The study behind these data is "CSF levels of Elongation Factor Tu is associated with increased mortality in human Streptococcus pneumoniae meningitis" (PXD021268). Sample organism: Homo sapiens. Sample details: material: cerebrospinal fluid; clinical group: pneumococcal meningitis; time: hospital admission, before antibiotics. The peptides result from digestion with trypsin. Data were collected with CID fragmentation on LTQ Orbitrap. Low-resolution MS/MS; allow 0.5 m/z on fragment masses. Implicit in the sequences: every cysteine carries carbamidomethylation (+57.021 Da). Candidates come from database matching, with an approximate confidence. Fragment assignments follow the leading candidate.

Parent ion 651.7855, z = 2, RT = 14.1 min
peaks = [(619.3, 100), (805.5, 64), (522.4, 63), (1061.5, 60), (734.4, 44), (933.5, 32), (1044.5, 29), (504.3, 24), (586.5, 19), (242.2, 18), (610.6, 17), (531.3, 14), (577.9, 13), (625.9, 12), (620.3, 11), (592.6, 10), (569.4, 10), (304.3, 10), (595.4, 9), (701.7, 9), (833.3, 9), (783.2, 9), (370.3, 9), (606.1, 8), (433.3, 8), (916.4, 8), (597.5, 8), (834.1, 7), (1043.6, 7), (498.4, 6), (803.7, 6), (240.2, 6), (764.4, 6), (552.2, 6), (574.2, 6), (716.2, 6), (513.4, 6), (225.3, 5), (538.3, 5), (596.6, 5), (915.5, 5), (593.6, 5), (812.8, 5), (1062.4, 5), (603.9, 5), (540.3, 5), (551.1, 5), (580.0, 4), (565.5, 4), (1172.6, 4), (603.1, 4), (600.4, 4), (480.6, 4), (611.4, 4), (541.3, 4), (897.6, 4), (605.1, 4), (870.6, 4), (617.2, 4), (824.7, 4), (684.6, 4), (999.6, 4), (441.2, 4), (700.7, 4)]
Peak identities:
* 304.3 = y2
* 433.3 = y3
* 504.3 = y4
* 619.3 = y5
* 734.4 = y6
* 805.5 = y7
* 933.5 = y8
* 1061.5 = y9
* 531.3 = y9++
* 595.4 = y10++
* 242.2 = b2
* 370.3 = b3
* 498.4 = b4
* 569.4 = b5
* 684.6 = b6
* 870.6 = b8
* 999.6 = b9
* 915.5 = y8-H2O
* 916.4 = y8-NH3
* 1043.6 = y9-H2O
* 1044.5 = y9-NH3
* 522.4 = y9-H2O++
* 1172.6 = y10-NH3
* 586.5 = y10-H2O++
* 225.3 = b2-NH3
* 620.3 = y5 13C
* 1062.4 = y9 13C
Top hit: LQQQADDAEER
How sure: 99%
Theoretical neutral mass: 1301.5848 Da
Intensity explained: 72%
Observed mass: 1301.556 Da
Residues the ladder does not order: E10-R11